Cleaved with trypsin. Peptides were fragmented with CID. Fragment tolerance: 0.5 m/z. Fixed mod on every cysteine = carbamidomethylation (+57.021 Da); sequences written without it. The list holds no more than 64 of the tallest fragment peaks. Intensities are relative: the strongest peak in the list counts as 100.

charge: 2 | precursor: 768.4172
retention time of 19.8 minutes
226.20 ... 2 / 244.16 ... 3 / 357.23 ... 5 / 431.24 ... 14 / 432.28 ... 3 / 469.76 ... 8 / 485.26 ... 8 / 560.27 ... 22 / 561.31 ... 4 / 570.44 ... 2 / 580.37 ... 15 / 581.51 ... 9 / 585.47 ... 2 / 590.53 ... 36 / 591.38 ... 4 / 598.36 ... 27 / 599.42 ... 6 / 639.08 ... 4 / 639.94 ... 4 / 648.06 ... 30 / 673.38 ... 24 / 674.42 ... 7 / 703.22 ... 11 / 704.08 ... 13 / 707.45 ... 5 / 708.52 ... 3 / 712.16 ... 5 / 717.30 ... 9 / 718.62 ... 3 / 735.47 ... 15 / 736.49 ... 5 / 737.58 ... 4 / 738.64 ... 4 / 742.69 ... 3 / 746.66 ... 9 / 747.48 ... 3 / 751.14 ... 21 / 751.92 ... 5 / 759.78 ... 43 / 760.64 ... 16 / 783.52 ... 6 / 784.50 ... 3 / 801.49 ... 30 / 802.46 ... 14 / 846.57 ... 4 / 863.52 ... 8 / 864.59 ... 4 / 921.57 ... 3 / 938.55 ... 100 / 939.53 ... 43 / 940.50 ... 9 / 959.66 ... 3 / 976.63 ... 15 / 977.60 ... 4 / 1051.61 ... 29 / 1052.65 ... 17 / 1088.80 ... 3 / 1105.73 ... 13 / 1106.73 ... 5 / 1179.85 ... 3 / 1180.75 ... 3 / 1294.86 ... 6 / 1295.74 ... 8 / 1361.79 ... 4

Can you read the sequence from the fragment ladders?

With a charge of 2+, the precursor at m/z 768.4172 amounts to 1534.820 Da as a neutral molecule.

y ladder as read from the C-terminus, with water plus a proton (19.018) as the base:
y? 431.24: +412.22 = residues not identified by this step
y? 560.27: +129.03 = E
y? 673.38: +113.11 = L/I
y? 801.49: +128.11 = K/Q
y? 938.55: +137.06 = H
y? 1051.61: +113.06 = L/I
y? 1179.85: +128.24 = K/Q
y? 1294.86: +115.01 = D
From the end of the y ladder to the whole peptide (MH+): 240.97 = possibly K/Q + L/I

b ladder as read from the N-terminus, with a proton (1.007) as the base:
b? 357.23: +356.22 = residues not identified by this step
b? 485.26: +128.03 = K/Q
b? 598.36: +113.10 = L/I
b? 735.47: +137.11 = H
b? 863.52: +128.05 = K/Q
b? 976.63: +113.11 = L/I
b? 1105.73: +129.10 = E
b? 1361.79: +256.06 = a mass that would fit K/Q + K/Q
From the last b ion to the whole peptide (MH+ - H2O): 156.03 = R

Result: [240.97 Da]D(K/Q)LH(K/Q)LE[256.06 Da]R, incomplete where a mass is shown. Mass does not tell L from I, so L stands for either.

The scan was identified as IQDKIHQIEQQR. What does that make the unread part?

240.97: IQ, 241.143 by calculation
256.06: QQ, 256.117 by calculation
The peptide's calculated mass is 1534.822 Da.

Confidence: 99%
Fragment ions:
mz,ion
357.23,b(3)
431.24,y(3)
432.28,y(3) iso1
469.76,y(7)++
485.26,b(4)
560.27,y(4)
561.31,y(4) iso1
570.44,a(5)
580.37,b(5)-H2O
590.53,y(9)++
598.36,b(5)
599.42,b(5) iso1
648.06,y(10)++
673.38,y(5)
674.42,y(5) iso1
707.45,a(6)
712.16,y(11)++
735.47,b(6)
736.49,b(6) iso1
759.78,p-H2O++
783.52,y(6)-H2O
801.49,y(6)
802.46,y(6) iso1
846.57,b(7)-NH3
863.52,b(7)
864.59,b(7) iso1
921.57,y(7)-NH3
938.55,y(7)
939.53,y(7) iso1
959.66,b(8)-NH3
976.63,b(8)
977.60,b(8) iso1
1051.61,y(8)
1052.65,y(8) iso1
1105.73,b(9)
1106.73,b(9) iso1
1179.85,y(9)
1180.75,y(9) iso1
1294.86,y(10)
1361.79,b(11)